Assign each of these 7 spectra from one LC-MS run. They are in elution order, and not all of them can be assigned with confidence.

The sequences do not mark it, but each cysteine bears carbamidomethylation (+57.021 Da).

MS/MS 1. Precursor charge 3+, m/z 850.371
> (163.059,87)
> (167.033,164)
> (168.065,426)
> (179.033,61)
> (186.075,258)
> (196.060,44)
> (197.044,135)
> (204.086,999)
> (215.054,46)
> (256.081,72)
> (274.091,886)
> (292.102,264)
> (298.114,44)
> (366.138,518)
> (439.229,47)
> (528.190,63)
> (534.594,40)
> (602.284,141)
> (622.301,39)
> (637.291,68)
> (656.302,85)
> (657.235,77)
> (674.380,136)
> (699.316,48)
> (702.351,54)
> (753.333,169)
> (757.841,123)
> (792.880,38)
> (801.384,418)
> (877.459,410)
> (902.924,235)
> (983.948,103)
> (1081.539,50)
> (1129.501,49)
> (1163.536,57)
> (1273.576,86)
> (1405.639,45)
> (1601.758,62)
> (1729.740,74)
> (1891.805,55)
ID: unidentified

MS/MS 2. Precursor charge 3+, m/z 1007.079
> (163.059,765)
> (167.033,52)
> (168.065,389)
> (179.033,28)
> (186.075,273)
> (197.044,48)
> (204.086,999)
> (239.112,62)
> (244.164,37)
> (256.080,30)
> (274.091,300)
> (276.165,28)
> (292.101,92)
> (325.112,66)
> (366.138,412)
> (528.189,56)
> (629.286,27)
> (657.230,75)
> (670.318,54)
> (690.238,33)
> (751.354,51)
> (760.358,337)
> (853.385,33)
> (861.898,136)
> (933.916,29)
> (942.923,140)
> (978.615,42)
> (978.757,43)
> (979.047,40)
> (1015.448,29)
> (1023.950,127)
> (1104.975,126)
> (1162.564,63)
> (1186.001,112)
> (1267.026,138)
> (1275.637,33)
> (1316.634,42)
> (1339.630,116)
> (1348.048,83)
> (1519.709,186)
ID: HTVFWNSSNPK carrying about 1703 Da of N-glycan of unsettled composition 0.90
Interpreted peaks: 204.086 HexNAc oxonium; 366.138 HexHexNAc oxonium; 168.065 HexNAc-2H2O oxonium; 760.358 Y1²⁺; 186.075 HexNAc-H2O oxonium; 1519.709 Y1; 942.923 Y3²⁺; 861.898 Y2²⁺; 1023.950 Y4²⁺; 1104.975 Y5²⁺; 1162.564 y10-NH3; 239.112 b2; 528.189 Hex2HexNAc oxonium; 1316.634 Y0; 244.164 y2; 629.286 y6-NH3

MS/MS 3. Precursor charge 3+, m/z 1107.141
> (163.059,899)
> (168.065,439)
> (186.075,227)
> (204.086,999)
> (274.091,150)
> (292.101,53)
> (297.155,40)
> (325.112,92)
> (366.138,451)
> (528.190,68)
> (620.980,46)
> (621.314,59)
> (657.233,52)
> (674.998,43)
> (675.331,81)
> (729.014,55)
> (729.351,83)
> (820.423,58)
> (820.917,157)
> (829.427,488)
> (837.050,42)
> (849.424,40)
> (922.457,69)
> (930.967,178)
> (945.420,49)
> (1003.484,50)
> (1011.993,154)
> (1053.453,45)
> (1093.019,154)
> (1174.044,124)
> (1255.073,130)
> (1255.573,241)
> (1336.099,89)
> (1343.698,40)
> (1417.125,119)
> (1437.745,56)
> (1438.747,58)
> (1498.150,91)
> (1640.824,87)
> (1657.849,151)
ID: no confident match

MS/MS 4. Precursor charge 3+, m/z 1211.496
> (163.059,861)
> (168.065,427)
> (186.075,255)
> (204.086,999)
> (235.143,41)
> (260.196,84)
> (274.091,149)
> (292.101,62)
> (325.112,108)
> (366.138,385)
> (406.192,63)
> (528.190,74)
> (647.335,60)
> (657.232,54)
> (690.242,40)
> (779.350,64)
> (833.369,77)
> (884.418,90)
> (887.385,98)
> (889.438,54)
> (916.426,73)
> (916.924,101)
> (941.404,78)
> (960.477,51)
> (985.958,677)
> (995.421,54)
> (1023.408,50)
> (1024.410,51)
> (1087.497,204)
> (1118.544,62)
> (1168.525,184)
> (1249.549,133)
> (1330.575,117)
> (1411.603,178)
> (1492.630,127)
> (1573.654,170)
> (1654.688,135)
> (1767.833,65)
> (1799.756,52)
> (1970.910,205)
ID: VYCNLSAAHTFEDLK with an N-glycan of about 1865 Da, composition not settled 0.90
Interpreted peaks: 204.086 HexNAc oxonium; 985.958 Y1²⁺; 168.065 HexNAc-2H2O oxonium; 366.138 HexHexNAc oxonium; 186.075 HexNAc-H2O oxonium; 1970.910 Y1; 1087.497 Y2²⁺; 1168.525 Y3²⁺; 1249.549 Y4²⁺; 1330.575 Y5²⁺; 887.385 Y5³⁺; 884.418 Y0²⁺; 260.196 y2; 833.369 Y4³⁺; 528.190 Hex2HexNAc oxonium; 1767.833 Y0; 779.350 Y3³⁺; 1118.544 y10; 889.438 y7; 960.477 y8; 235.143 a2

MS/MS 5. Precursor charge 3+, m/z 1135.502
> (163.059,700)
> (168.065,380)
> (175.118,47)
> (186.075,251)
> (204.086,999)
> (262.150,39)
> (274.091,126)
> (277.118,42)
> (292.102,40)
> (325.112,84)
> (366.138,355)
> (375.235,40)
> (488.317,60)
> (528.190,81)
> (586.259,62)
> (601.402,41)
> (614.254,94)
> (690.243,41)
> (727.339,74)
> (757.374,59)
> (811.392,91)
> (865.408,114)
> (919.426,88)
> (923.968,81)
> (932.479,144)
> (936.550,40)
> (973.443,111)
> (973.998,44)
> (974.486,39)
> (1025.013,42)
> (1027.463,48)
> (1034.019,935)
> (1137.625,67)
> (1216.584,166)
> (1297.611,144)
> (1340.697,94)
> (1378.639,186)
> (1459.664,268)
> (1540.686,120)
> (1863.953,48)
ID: FEAEHISNYTALLLSR plus an N-glycan near 1541 Da; its composition is open 0.90
Interpreted peaks: 204.086 HexNAc oxonium; 1034.019 Y1²⁺; 168.065 HexNAc-2H2O oxonium; 366.138 HexHexNAc oxonium; 186.075 HexNAc-H2O oxonium; 1378.639 Y5²⁺; 1216.584 Y3²⁺; 1297.611 Y4²⁺; 932.479 Y0²⁺; 865.408 Y4³⁺; 614.254 b5; 811.392 Y3³⁺; 919.426 Y5³⁺; 528.190 Hex2HexNAc oxonium; 727.339 b6; 1137.625 y10; 586.259 a5; 488.317 y4; 757.374 Y2³⁺; 1863.953 Y0; 175.118 y1; 277.118 b2; 601.402 y5; 936.550 y8; 375.235 y3; 262.150 y2

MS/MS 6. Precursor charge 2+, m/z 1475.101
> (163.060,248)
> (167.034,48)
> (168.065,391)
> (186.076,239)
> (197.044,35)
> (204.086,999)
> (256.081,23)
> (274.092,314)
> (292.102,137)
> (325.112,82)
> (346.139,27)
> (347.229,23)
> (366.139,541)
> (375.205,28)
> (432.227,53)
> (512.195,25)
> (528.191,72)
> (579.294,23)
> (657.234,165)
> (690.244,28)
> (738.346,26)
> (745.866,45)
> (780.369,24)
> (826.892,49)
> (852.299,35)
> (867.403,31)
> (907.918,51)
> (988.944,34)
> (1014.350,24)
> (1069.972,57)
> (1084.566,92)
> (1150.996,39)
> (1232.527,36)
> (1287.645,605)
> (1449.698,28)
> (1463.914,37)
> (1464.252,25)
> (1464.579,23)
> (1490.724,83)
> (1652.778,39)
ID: no reliable match

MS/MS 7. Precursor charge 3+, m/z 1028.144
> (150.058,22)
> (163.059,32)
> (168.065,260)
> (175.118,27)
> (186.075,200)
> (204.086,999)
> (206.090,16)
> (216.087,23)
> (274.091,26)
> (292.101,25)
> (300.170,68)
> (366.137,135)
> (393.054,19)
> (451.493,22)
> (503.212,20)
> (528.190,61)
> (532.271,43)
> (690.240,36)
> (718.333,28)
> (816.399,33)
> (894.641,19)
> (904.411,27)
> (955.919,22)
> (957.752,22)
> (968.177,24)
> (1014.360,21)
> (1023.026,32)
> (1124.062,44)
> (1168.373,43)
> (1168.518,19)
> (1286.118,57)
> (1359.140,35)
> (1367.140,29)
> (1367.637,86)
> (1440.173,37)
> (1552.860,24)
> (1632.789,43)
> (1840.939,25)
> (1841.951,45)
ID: LWLPVNLTWADLEDR carrying about 1241 Da of N-glycan of unsettled composition 0.90
Interpreted peaks: 204.086 HexNAc oxonium; 168.065 HexNAc-2H2O oxonium; 186.075 HexNAc-H2O oxonium; 366.137 HexHexNAc oxonium; 1367.637 Y5²⁺ M+1; 300.170 b2; 528.190 Hex2HexNAc oxonium; 1286.118 Y4²⁺; 1841.951 Y0 M+1; 1124.062 Y2²⁺; 532.271 y4; 1367.140 Y5²⁺; 718.333 y6; 175.118 y1; 904.411 y7; 1840.939 Y0

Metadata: Digestion protease: trypsin. The fragments were produced by HCD.